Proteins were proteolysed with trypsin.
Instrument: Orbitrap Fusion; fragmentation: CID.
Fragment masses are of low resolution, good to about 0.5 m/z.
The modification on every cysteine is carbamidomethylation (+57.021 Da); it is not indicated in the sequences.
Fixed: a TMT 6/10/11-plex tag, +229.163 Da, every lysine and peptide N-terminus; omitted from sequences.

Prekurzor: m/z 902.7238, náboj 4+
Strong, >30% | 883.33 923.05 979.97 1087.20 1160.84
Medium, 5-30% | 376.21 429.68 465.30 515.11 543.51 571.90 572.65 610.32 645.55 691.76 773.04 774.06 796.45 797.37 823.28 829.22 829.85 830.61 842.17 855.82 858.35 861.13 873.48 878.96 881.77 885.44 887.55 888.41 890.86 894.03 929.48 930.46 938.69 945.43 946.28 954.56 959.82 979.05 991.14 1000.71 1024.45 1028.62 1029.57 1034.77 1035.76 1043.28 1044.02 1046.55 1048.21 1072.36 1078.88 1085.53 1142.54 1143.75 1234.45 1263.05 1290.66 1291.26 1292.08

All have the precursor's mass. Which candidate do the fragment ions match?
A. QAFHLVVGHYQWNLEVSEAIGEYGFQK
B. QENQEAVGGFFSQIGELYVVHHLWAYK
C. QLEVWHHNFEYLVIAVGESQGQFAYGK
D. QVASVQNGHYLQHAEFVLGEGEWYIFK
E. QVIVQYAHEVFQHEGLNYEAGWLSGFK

Candidate B: QENQEAVGGFFSQIGELYVVHHLWAYK. Count of matched b and y ions: 7 for A, 19 for B, 6 for C, 7 for D and 5 for E.

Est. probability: 0.99
Ions assigned:
* 376.21 = y1
* 610.32 = y3
* 796.45 = y4
* 1046.55 = y6
* 773.04 = y10++
* 979.05 = y14++
* 1043.28 = y15++
* 774.06 = y17+++
* 842.17 = y19+++
* 1290.66 = y20++
* 861.13 = y20+++
* 858.35 = b5
* 929.48 = b6
* 1085.53 = b8
* 1142.54 = b9
* 883.33 = b14++
* 894.03 = y21+++ or y12++
* 1028.62 = b7 or y6-H2O
* 797.37 = y4 isotope
* 930.46 = b6 isotope